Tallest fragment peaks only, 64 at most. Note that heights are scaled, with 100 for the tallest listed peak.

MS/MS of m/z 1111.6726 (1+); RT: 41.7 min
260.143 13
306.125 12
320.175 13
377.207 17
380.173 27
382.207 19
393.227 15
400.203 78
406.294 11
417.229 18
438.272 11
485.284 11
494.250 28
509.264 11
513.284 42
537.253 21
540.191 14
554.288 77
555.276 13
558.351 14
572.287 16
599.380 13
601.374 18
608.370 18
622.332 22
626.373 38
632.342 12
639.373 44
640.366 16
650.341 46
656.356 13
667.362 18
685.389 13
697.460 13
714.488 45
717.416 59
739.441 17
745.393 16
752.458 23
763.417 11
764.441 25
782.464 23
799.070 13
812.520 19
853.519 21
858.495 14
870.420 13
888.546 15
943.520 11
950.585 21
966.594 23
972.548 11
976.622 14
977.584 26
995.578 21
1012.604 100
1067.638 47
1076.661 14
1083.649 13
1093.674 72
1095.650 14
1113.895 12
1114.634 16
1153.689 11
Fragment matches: y6 at 714.488, b4 at 554.288, b5 at 667.362, y6-NH3 at 697.460, b4-NH3 at 537.253, b5-NH3 at 650.341, b6-NH3 at 763.417, b8-NH3 at 977.584, a5 at 639.373, prec-H2O at 1093.674, int(PYR) at 417.229, a5 M+1 at 640.366
Top candidate: HPYRLILTV [0.90]
Chemical formula: C53H86N14O12; Mass error: +9.3 ppm; Share of listed intensity explained: 27%; Observed mass: 1110.665 Da

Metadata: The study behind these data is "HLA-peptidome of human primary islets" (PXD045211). Sample origin: Homo sapiens. Conditions of this sample: material: pancreatic islets; clinical group: non-diabetic donor; treatment: none (untreated); extract: HLA class I-bound peptides (W6/32 immunoprecipitation). The workflow contained no protease digestion step. MS instrument: timsTOF SCP.